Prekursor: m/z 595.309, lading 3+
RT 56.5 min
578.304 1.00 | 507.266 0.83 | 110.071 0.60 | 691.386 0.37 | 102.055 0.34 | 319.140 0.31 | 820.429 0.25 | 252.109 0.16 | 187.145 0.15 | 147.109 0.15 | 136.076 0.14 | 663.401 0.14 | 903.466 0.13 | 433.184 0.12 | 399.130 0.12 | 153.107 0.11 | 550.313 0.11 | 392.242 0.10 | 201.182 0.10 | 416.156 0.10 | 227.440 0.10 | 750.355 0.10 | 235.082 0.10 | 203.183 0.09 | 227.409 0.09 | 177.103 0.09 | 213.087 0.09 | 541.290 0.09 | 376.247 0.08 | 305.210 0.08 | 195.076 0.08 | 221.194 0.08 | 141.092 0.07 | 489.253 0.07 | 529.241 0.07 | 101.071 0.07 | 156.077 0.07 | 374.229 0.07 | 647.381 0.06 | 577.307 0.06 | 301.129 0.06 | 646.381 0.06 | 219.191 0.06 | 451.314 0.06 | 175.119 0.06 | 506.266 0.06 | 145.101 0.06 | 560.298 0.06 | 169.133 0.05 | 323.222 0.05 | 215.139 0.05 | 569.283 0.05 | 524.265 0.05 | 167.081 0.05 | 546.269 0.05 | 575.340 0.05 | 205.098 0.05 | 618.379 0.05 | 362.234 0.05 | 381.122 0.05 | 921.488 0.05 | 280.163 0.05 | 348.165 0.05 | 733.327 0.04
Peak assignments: y2 +HY (319.140), y3 +N (433.184), y4 +L (546.269), y6 +GF (750.355), b1 +(+304.21)-S (392.242), b2 +D (507.266), b3 +A (578.304), b4 +L (691.386), b5 +E (820.429), b6 +T (921.488), y2-18 (301.129), y3-17 (416.156), y4-17 (529.241), y6-17 (733.327), b2-18 (489.253), b3-18 (560.298), b6-18 (903.466), a3 (550.313), internal GF-28 (177.103), internal TL-28 (187.145), internal GF (205.098), internal TL (215.139), internal NH (252.109), imm. E (102.055), imm. H (110.071), imm. Y (136.076), cleaved tag (305.210)
Proposed peptide: (+304.21)-SDALETLGFLNHY
P(correct): 0.99
Modifications: an iTRAQ 8-plex tag on the N-terminus | Chemical formula: C74[13C]7H122N19[15N]O25 | Monoisotopic mass: 1782.9095 Da | Share of listed intensity explained: 67% | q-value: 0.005 | Neutral mass: 1782.905 Da

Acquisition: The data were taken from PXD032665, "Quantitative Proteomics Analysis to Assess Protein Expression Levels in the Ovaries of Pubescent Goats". Sample origin: Capra hircus. Sample conditions: strain: Anhui white goat; material: ovary; itraq mix: prepubertal and pubertal ovaries. Protease for the digest: trypsin. The spectra were recorded on Q Exactive HF.